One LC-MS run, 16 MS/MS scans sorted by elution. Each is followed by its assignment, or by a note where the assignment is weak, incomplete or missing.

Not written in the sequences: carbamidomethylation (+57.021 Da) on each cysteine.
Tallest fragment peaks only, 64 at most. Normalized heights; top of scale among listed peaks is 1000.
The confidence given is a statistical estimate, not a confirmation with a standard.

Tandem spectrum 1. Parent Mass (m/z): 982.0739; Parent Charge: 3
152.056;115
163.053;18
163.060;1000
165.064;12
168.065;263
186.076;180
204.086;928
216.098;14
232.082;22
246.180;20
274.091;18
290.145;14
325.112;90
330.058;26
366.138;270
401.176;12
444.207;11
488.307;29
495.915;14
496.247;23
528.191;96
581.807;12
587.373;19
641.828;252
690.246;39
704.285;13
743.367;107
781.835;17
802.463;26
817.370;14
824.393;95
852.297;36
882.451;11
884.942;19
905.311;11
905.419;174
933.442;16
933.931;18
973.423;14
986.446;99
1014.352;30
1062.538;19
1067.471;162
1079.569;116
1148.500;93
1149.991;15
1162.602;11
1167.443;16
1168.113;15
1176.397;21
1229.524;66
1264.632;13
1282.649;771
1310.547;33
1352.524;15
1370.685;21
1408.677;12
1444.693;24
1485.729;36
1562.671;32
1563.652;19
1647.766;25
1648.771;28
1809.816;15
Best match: YN[+1864.6342]NTVEIVK
Match probability: 90%
Error: -0.1 ppm | Share of listed intensity explained: 63% | Cleavages seen: 4 of 8 | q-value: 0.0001
Labelled peaks: HexNAc-2H2O oxonium = 168.065, HexNAc-H2O oxonium = 186.076, HexNAc oxonium = 204.086, NT internal = 216.098, y2 = 246.180, HexHexNAc oxonium = 366.138, NTVE internal = 444.207, y4 = 488.307, Y2 3+ = 495.915, Y2 3+ 13C = 496.247, Hex2HexNAc oxonium = 528.191, y5 = 587.373, Y1 2+ = 641.828, b6-NH3 = 704.285, Y2 2+ = 743.367, y7 = 802.463, b7-NH3 = 817.370, Y3 2+ = 824.393, Y4 2+ = 905.419, Y5 2+ = 986.446, Y0 = 1079.569, Y1 = 1282.649, Y2 = 1485.729, Y3 = 1647.766, Y3 13C = 1648.771, Y4 = 1809.816

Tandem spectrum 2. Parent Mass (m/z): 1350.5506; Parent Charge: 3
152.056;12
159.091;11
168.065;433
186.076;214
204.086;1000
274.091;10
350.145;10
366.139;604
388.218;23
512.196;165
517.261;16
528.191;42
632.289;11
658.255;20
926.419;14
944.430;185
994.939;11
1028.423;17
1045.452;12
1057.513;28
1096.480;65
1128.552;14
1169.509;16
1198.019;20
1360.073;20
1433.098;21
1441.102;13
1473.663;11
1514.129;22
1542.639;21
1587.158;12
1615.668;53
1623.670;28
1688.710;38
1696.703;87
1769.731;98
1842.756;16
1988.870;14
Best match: WNNTGCQALPSQDEGPSK plus an N-glycan near 2061 Da; its composition is open
Match probability: 90%
Labelled peaks: immonium W = 159.091, HexNAc-2H2O oxonium = 168.065, HexNAc-H2O oxonium = 186.076, HexNAc oxonium = 204.086, HexHexNAc oxonium = 366.139, y4 = 388.218, HexHexNAcFuc oxonium = 512.196, y5 = 517.261, Hex2HexNAc oxonium = 528.191, y6 = 632.289, y9-H2O = 926.419, y9 = 944.430, Y0 2+ = 994.939, b9-NH3 = 1028.423, b9 = 1045.452, y10 = 1057.513, Y1 2+ = 1096.480, y11 = 1128.552, Y1+Fuc 2+ = 1169.509, Y2 2+ = 1198.019, Y4 2+ = 1360.073, Y5 2+ = 1441.102, y14 = 1473.663, b17 = 1842.756, Y0 = 1988.870

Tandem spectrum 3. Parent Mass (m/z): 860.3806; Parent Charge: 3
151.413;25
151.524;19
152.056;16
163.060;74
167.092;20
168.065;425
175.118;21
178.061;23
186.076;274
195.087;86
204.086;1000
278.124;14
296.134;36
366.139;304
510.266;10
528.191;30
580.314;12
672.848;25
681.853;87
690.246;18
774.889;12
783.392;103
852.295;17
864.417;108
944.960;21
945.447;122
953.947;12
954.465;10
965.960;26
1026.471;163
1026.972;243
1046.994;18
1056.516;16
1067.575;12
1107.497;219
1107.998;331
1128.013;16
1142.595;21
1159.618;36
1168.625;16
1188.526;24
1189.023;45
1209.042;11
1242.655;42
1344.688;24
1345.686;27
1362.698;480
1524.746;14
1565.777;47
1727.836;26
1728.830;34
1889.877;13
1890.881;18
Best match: GHTLTLN[+1419.5022]FTR
Match probability: 90%
Error: +1.2 ppm | Share of listed intensity explained: 77% | Cleavages seen: 4 of 9 | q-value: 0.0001
Labelled peaks: a2 = 167.092, HexNAc-2H2O oxonium = 168.065, y1 = 175.118, HexNAc-H2O oxonium = 186.076, b2 = 195.087, HexNAc oxonium = 204.086, b3-H2O = 278.124, b3 = 296.134, HexHexNAc oxonium = 366.139, b5 = 510.266, Hex2HexNAc oxonium = 528.191, Y0 2+ = 580.314, Y1 2+ = 681.853, Y2 2+ = 783.392, Y3 2+ = 864.417, Y4 2+ = 945.447, Y5 2+ = 1026.471, Y5 2+ 13C = 1026.972, Y0 = 1159.618, Y1 = 1362.698, Y2 = 1565.777, Y3 = 1727.836, Y3 13C = 1728.830, Y4 = 1889.877, Y4 13C = 1890.881

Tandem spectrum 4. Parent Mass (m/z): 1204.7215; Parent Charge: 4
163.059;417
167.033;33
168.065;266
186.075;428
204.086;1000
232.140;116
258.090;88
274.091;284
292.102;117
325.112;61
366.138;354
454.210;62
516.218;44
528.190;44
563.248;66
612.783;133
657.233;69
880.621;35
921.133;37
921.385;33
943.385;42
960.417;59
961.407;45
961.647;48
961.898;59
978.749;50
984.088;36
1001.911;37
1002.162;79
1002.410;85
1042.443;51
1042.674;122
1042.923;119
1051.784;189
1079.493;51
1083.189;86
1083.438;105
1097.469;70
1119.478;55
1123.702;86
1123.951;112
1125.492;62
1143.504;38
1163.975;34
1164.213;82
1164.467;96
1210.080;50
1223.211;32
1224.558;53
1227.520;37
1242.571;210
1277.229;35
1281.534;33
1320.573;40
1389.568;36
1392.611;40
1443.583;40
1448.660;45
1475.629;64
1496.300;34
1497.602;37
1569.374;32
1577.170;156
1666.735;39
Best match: no confident match

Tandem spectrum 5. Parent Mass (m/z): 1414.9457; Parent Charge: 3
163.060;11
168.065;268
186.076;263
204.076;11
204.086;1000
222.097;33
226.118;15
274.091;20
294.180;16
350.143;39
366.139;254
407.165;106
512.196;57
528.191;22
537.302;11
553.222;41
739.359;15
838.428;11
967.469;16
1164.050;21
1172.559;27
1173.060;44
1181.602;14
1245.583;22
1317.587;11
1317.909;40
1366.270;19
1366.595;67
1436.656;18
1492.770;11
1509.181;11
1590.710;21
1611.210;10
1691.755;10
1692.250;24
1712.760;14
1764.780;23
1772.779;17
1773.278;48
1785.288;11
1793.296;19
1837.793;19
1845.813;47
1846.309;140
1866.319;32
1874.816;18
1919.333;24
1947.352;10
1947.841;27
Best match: QDTPQYNLTIEVSDKDFK with an N-glycan of about 2102 Da, composition not settled
Match probability: 90%
Labelled peaks: HexNAc-2H2O oxonium = 168.065, HexNAc-H2O oxonium = 186.076, HexNAc oxonium = 204.086, PQ internal = 226.118, y2 = 294.180, HexHexNAc oxonium = 366.139, HexHexNAcFuc oxonium = 512.196, Hex2HexNAc oxonium = 528.191, y4 = 537.302, b5-NH3 = 553.222, y6 = 739.359, y7 = 838.428, y8 = 967.469, Y1 2+ = 1172.559, Y1 2+ 13C = 1173.060, y10 = 1181.602, Y1+Fuc 2+ = 1245.583

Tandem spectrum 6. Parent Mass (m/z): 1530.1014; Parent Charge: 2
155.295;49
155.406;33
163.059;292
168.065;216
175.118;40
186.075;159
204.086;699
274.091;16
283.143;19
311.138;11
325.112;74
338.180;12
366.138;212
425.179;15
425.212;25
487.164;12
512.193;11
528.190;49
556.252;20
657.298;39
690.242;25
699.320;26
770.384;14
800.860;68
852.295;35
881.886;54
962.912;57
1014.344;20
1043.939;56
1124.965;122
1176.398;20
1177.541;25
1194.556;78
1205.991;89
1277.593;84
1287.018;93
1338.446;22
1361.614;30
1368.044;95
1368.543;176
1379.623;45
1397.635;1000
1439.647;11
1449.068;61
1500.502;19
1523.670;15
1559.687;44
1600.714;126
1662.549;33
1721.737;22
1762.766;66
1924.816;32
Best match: YFNLTMSYR carrying about 1865 Da of N-glycan of unsettled composition
Match probability: 90%
Labelled peaks: HexNAc-2H2O oxonium = 168.065, y1 = 175.118, HexNAc-H2O oxonium = 186.075, HexNAc oxonium = 204.086, a2 = 283.143, b2 = 311.138, y2 = 338.180, HexHexNAc oxonium = 366.138, b3 = 425.179, y3 = 425.212, Hex2HexNAc oxonium = 528.190, y4 = 556.252, y5 = 657.298, Y1 2+ = 699.320, y6 = 770.384, Y2 2+ = 800.860, Y3 2+ = 881.886, Y4 2+ = 962.912, Y5 2+ = 1043.939, Y0 = 1194.556, Y1 = 1397.635, Y2 = 1600.714, Y3 = 1762.766, Y4 = 1924.816

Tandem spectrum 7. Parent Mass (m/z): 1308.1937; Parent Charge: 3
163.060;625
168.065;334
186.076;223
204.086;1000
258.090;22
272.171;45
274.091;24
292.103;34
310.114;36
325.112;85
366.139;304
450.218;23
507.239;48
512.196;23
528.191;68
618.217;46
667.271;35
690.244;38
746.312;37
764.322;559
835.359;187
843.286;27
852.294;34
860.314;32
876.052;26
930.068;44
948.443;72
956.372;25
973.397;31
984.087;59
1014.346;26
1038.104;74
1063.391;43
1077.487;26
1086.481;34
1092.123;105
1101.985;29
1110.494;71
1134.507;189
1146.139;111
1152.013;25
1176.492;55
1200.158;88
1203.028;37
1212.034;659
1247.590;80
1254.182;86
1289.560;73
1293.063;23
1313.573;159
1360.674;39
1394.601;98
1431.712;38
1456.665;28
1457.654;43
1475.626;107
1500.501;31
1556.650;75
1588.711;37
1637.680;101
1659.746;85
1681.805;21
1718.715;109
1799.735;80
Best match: GDHNDSYALLGELAPCGSTDK plus an N-glycan near 1703 Da; its composition is open
Match probability: 90%
Labelled peaks: HexNAc-2H2O oxonium = 168.065, HexNAc-H2O oxonium = 186.076, HexNAc oxonium = 204.086, PC internal = 258.090, b3-H2O = 292.103, b3 = 310.114, HexHexNAc oxonium = 366.139, y4 = 450.218, y5 = 507.239, Hex2HexNAc oxonium = 528.191, PCGSTD internal = 618.217, y6 = 667.271, y7-H2O = 746.312, y7 = 764.322, y8 = 835.359, b8-NH3 = 843.286, b8 = 860.314, Y2 3+ = 876.052, Y3 3+ = 930.068, y9 = 948.443, b9-NH3 = 956.372, b9 = 973.397, Y4 3+ = 984.087, Y5 3+ = 1038.104, y10 = 1077.487, b10 = 1086.481, Y0 2+ = 1110.494, y11 = 1134.507, Y1 2+ = 1212.034, y12 = 1247.590, Y2 2+ = 1313.573, y13 = 1360.674, Y3 2+ = 1394.601, y14 = 1431.712, b14 = 1456.665, Y4 2+ = 1475.626, Y5 2+ = 1556.650, y16 = 1681.805

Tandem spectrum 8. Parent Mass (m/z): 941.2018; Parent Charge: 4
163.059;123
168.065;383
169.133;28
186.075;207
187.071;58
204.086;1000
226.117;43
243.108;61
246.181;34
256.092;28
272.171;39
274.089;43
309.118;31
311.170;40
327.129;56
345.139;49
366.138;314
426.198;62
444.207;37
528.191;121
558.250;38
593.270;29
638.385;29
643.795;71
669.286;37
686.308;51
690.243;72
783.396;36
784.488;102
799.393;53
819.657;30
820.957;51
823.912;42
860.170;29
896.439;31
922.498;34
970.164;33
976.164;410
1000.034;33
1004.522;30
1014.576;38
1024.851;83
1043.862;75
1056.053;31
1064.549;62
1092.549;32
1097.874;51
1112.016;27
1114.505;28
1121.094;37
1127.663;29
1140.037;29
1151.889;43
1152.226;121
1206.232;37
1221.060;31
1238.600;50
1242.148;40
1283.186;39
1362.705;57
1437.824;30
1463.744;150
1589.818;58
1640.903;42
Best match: ADGTVNQIEGEATPVNLTEPAKLEVK plus an N-glycan near 1038 Da; its composition is open
Match probability: 90%
Labelled peaks: HexNAc-2H2O oxonium = 168.065, HexNAc-H2O oxonium = 186.075, b2 = 187.071, HexNAc oxonium = 204.086, NQ internal = 243.108, y2 = 246.181, PVN internal = 311.170, b4-H2O = 327.129, b4 = 345.139, HexHexNAc oxonium = 366.138, b5-H2O = 426.198, b5 = 444.207, Hex2HexNAc oxonium = 528.191, b6 = 558.250, PAKLEV internal = 638.385, b7-NH3 = 669.286, b7 = 686.308, y7 = 784.488, b8 = 799.393, Y2+Fuc 4+ = 819.657, Y1 3+ = 976.164, y9 = 1014.576, Y1+Fuc 3+ = 1024.851, Y2 3+ = 1043.862, Y2+Fuc 3+ = 1092.549, Y3 3+ = 1097.874, b11 = 1114.505, y10 = 1127.663, Y4 3+ = 1151.889, Y4 3+ 13C = 1152.226, y13 = 1437.824, Y1 2+ = 1463.744

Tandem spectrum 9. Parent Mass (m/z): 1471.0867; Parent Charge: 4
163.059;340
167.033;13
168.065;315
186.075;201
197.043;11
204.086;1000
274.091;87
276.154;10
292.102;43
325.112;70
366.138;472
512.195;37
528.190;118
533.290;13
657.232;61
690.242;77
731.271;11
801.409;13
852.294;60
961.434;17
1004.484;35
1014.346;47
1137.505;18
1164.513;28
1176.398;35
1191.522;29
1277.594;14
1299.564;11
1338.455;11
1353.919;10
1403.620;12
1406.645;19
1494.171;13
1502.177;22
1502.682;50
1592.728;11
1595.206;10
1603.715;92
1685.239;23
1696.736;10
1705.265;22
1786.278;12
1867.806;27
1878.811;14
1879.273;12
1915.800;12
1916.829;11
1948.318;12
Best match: no confident match

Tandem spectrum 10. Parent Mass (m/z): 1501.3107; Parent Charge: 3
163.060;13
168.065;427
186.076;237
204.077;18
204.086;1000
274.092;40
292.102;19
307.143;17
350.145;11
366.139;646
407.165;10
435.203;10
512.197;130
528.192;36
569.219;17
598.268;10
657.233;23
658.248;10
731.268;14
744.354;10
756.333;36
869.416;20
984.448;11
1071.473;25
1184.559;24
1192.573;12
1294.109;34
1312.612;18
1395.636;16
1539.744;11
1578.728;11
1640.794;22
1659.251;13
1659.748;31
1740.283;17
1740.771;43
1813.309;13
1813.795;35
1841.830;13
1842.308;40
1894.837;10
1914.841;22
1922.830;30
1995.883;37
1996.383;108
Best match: SGDASINVTNLQLSDIGTYQCK plus an N-glycan near 2118 Da; its composition is open
Match probability: 90%
Labelled peaks: HexNAc-2H2O oxonium = 168.065, HexNAc-H2O oxonium = 186.076, HexNAc oxonium = 204.086, y2 = 307.143, HexHexNAc oxonium = 366.139, y3 = 435.203, HexHexNAcFuc oxonium = 512.197, Hex2HexNAc oxonium = 528.192, y4 = 598.268, b8 = 744.354, y6 = 756.333, y7 = 869.416, y8 = 984.448, y9 = 1071.473, y10 = 1184.559, Y0 2+ = 1192.573, Y1 2+ = 1294.109, y11 = 1312.612, Y2 2+ = 1395.636, y13 = 1539.744, y14 = 1640.794

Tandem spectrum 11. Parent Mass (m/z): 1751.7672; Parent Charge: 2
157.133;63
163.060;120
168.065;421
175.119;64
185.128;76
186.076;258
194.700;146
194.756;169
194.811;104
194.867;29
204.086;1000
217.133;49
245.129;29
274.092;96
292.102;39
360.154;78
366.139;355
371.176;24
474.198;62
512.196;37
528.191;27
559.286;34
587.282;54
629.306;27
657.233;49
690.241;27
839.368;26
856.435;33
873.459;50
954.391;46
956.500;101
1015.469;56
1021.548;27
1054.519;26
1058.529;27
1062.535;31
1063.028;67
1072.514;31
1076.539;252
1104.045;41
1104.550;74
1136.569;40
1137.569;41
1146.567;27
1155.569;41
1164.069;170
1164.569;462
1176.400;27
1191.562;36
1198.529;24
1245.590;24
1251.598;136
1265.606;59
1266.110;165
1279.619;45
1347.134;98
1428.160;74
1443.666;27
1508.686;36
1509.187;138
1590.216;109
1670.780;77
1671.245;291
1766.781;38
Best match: ALLPFDNLHDDPCLLTNR, glycosylated (about 1378 Da of glycan, composition uncertain)
Match probability: 90%
Labelled peaks: a2 = 157.133, HexNAc-2H2O oxonium = 168.065, y1 = 175.119, b2 = 185.128, HexNAc-H2O oxonium = 186.076, HexNAc oxonium = 204.086, PF-CO internal = 217.133, PF internal = 245.129, PFD internal = 360.154, HexHexNAc oxonium = 366.139, PCL internal = 371.176, PFDN internal = 474.198, Hex2HexNAc oxonium = 528.191, PFDNL internal = 587.282, y7-NH3 = 856.435, y7 = 873.459, b9 = 1021.548, Y0 2+ = 1062.535, Y0 2+ 13C = 1063.028, b10 = 1136.569, b10 13C = 1137.569, Y1 2+ = 1164.069, Y1 2+ 13C = 1164.569, b11 = 1251.598, Y2 2+ = 1265.606, Y2 2+ 13C = 1266.110, b13 = 1508.686

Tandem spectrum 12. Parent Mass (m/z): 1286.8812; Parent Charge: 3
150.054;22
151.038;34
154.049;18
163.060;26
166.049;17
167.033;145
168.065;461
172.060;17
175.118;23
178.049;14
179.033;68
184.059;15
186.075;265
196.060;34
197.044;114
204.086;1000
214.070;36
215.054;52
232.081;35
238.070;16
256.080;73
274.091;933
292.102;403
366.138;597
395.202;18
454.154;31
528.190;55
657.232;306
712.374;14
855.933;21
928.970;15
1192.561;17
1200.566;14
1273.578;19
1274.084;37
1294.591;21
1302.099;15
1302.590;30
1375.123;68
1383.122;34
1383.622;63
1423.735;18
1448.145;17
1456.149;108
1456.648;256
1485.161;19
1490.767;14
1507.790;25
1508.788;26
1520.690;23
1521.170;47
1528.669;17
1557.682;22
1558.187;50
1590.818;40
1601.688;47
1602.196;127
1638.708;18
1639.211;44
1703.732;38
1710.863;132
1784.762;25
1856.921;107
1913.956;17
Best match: unidentified

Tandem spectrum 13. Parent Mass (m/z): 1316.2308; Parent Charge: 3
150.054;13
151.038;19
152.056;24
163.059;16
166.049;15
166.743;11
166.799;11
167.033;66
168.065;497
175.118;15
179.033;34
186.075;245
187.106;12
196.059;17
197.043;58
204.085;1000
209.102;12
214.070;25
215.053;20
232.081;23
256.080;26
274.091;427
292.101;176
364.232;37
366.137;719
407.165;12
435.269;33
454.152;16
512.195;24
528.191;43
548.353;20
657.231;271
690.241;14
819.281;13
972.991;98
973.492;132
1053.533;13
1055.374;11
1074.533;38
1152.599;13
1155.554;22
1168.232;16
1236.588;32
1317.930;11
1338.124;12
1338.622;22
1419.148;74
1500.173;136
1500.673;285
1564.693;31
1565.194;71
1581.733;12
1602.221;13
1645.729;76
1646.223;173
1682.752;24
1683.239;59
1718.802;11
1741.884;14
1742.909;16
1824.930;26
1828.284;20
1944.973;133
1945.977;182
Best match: LLHALGGDDFLGMLNR, glycosylated (about 2205 Da of glycan, composition uncertain)
Match probability: 90%
Labelled peaks: HexNAc-2H2O oxonium = 168.065, y1 = 175.118, HexNAc-H2O oxonium = 186.075, HexNAc oxonium = 204.085, HA internal = 209.102, NeuAc-H2O oxonium = 274.091, NeuAc oxonium = 292.101, b3 = 364.232, HexHexNAc oxonium = 366.137, b4 = 435.269, Hex2HexNAc oxonium = 528.191, b5 = 548.353, HexHexNAcNeuAc oxonium = 657.231, Y1 2+ = 972.991, Y1 2+ 13C = 973.492, Y2 2+ = 1074.533, b11 = 1152.599, Y3 2+ = 1155.554, Y4 2+ = 1236.588, Y0 = 1741.884, Y1 = 1944.973, Y1 13C = 1945.977

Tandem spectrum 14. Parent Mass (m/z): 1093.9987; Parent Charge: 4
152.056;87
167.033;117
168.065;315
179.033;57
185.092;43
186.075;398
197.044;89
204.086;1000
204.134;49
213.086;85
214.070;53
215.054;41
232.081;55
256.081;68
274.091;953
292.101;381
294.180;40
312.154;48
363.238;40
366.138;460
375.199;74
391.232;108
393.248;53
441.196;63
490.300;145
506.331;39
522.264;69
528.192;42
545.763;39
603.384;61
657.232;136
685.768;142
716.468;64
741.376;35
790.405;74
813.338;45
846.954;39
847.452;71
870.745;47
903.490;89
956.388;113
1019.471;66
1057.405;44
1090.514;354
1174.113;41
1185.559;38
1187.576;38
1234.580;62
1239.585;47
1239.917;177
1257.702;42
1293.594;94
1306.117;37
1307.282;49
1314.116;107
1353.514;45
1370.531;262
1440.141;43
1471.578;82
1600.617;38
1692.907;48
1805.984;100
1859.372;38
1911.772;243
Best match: KCSGTEASVVAPPPVVLLPDVETPSEEDCMFGNGK, carrying O-linked sugar of composition HexNAc1Hex1NeuAc1 (+656.228 Da) at an undetermined site
Match probability: 90%
Labelled peaks: HexNAc-2H2O oxonium = 168.065, PS internal = 185.092, HexNAc-H2O oxonium = 186.075, HexNAc oxonium = 204.086, y2 = 204.134, PD internal = 213.086, NeuAc-H2O oxonium = 274.091, NeuAc oxonium = 292.101, PPV internal = 294.180, PDV internal = 312.154, HexHexNAc oxonium = 366.138, y4 = 375.199, PPPV internal = 391.232, PPVV internal = 393.248, PDVE internal = 441.196, PPPVV internal = 490.300, PPVVL internal = 506.331, y5 = 522.264, b11 2+ = 545.763, PPPVVL internal = 603.384, HexHexNAcNeuAc oxonium = 657.232, y12 2+ = 685.768, b16 2+ = 790.405, y7 = 813.338, b17 2+ = 846.954, b17 2+ 13C = 847.452, b18 2+ = 903.490, y17 2+ = 956.388, b10 = 1019.471, y9 = 1057.405, b11 = 1090.514, b23 2+ = 1174.113, b12 = 1187.576, Y0 3+ = 1239.585, Y0 3+ 13C = 1239.917, Y1 3+ = 1307.282, y24 2+ = 1314.116, y12-NH3 = 1353.514, y12 = 1370.531, y13 = 1471.578, y14 = 1600.617, b17 = 1692.907, b18 = 1805.984, y17 = 1911.772

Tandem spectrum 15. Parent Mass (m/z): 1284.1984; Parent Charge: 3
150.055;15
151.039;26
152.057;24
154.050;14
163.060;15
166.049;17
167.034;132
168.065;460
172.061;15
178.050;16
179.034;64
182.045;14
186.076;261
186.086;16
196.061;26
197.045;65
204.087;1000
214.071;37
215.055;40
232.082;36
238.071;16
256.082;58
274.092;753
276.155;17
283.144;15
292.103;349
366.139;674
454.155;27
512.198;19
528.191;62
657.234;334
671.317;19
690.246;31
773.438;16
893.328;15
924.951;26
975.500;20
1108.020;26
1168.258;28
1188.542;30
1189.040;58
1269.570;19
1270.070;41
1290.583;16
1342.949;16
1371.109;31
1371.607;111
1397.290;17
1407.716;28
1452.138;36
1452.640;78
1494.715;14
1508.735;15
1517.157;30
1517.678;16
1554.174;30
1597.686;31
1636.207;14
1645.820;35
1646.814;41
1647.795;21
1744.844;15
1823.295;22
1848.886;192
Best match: YFFNVSDEAALLEK carrying about 2205 Da of N-glycan of unsettled composition
Match probability: 90%
Labelled peaks: HexNAc-2H2O oxonium = 168.065, HexNAc-H2O oxonium = 186.076, HexNAc oxonium = 204.087, NeuAc-H2O oxonium = 274.092, y2 = 276.155, a2 = 283.144, NeuAc oxonium = 292.103, HexHexNAc oxonium = 366.139, Hex2HexNAc oxonium = 528.191, HexHexNAcNeuAc oxonium = 657.234, b5 = 671.317, y7 = 773.438, Y1 2+ = 924.951, y9 = 975.500, Y4 2+ = 1188.542, Y4 2+ 13C = 1189.040, Y5 2+ = 1269.570, Y5 2+ 13C = 1270.070, Y0 = 1645.820, Y0 13C = 1646.814, Y1 = 1848.886

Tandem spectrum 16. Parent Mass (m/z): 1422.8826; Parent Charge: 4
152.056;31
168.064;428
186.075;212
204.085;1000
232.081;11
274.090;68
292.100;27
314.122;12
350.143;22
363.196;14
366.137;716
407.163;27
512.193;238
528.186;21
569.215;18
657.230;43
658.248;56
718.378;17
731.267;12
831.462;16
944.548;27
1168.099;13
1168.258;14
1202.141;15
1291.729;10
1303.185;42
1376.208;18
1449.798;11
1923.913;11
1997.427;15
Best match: LSLLEEPGN[+3284.1741]GTFTVILNQLTSR selected as M+2
Match probability: 90%
Share of listed intensity explained: 92% | Cleavages seen: 6 of 21 | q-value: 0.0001
Labelled peaks: HexNAc-2H2O oxonium = 168.064, HexNAc-H2O oxonium = 186.075, HexNAc oxonium = 204.085, NeuAc-H2O oxonium = 274.090, NeuAc oxonium = 292.100, y3 = 363.196, HexHexNAc oxonium = 366.137, HexHexNAcFuc oxonium = 512.193, Hex2HexNAc oxonium = 528.186, HexHexNAcNeuAc oxonium = 657.230, y6 = 718.378, y7 = 831.462, y8 = 944.548, y11 = 1291.729, Y1 2+ = 1303.185, Y1+Fuc 2+ = 1376.208, y13 = 1449.798

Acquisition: Proteins were cut into peptides with trypsin. Dissociation method: HCD.